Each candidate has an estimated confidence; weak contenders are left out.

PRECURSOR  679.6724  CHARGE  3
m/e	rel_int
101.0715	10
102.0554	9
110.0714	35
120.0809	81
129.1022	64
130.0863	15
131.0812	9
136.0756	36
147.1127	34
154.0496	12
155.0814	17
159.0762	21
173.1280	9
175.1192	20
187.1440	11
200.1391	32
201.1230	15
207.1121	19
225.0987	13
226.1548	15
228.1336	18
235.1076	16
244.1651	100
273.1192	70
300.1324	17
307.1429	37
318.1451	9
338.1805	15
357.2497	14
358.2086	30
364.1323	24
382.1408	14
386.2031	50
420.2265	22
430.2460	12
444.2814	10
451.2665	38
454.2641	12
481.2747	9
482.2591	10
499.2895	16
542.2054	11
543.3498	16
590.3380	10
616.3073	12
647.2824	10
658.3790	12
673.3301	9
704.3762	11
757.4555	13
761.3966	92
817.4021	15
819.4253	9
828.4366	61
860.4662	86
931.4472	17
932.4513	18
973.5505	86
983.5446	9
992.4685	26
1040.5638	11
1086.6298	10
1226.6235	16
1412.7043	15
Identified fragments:
147.1127,y1+
244.1651,y2+
357.2497,y3+
444.2814,y4+
543.3498,y5+
658.3790,y6+
983.5446,y9+
1040.5638,y10+
1226.6235,y12+
828.4366,y16++
235.1076,b2+
382.1408,b3+
129.1022,y1-H2O+
130.0863,y1-NH3+
226.1548,y2-H2O+
819.4253,y16-H2O++
318.1451,b3-CH4SO+
364.1323,b3-H2O+
207.1121,a2+
430.2460,internal-PGFK
616.3073,internal-PGFKGE
102.0554,Imm-E
120.0809,Imm-F
Putative peptide: FSM[Oxidation]PGFKGEGPEVDVSLPK (confidence 0.99)
Mods: oxidation on M3
Monoisotopic mass: 2035.9925 Da
Share of listed intensity explained: 36%
Backbone bonds with an ion: 11 of 18
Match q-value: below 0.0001
Organism: Mus musculus
Neutral mass: 2035.995 Da
Probable second peptide in the scan: SANILVGNGLIC[Carbamidomethyl]K [z=2] - b2+ 159.0762, b3+ 273.1192, y2+ 307.1429, b4+ 386.2031, y3+ 420.2265, b5+ 499.2895, y6+ 704.3762, y7+ 761.3966, y8+ 860.4662, y9+ 973.5505, y10+ 1086.6298

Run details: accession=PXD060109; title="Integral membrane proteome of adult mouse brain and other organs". The sample originates from Mus musculus. Sample details: genotype: wild type; material: lung; extract: integral membrane fraction (carbonate-extracted); time: adult. Proteins were proteolysed with trypsin.